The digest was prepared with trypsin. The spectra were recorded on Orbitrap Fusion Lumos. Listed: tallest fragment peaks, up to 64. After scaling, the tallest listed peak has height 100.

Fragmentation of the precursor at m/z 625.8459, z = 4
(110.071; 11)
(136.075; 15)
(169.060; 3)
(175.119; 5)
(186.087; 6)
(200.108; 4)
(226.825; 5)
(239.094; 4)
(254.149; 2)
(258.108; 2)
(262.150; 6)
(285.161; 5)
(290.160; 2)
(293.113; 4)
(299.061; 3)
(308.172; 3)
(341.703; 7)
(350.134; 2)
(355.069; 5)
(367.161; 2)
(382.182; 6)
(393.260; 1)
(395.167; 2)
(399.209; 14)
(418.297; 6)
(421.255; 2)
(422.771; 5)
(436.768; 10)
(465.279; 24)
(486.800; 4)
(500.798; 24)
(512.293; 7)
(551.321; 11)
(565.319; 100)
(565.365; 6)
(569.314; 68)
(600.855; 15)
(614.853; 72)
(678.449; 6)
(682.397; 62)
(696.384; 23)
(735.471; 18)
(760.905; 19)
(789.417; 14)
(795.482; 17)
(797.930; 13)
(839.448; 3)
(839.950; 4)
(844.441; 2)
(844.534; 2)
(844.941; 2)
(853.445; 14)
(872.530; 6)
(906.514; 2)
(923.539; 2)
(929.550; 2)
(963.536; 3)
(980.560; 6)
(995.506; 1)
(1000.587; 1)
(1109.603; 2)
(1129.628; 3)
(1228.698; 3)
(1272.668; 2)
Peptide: [+304.2071]-LFLGHGAEVYEGQIIGIHSR (confidence 99%)
Explained intensity: 88%
Neutral mass: 2499.354 Da
Residues whose order the peaks leave open: none
Assignments:
110.071 Imm-H
136.075 Imm-Y
175.119 y1
186.087 int GQ
200.108 y3^2+
258.108 int GAE
262.150 y2
285.161 y5^2+
293.113 int YE
308.172 int LGH
341.703 y6^2+
350.134 int YEG
382.182 y3-17
395.167 int HGAE
399.209 y3
418.297 b1
421.255 int IGIH
436.768 b5^2+
465.279 b6^2+
500.798 b7^2+
512.293 y4
565.319 b8^2+
565.365 b2
569.314 y5
614.853 b9^2+
678.449 b3
682.397 y6
696.384 b10^2+
735.471 b4
760.905 b11^2+
789.417 b12^2+
795.482 y7
844.441 b13-18^2+
844.534 a5
844.941 b13-18^2+ iso1
853.445 b13^2+
872.530 b5
906.514 y8-17
923.539 y8
929.550 b6
963.536 y9-17
980.560 y9
1000.587 b7
1109.603 y10
1129.628 b8
1228.698 b9
1272.668 y11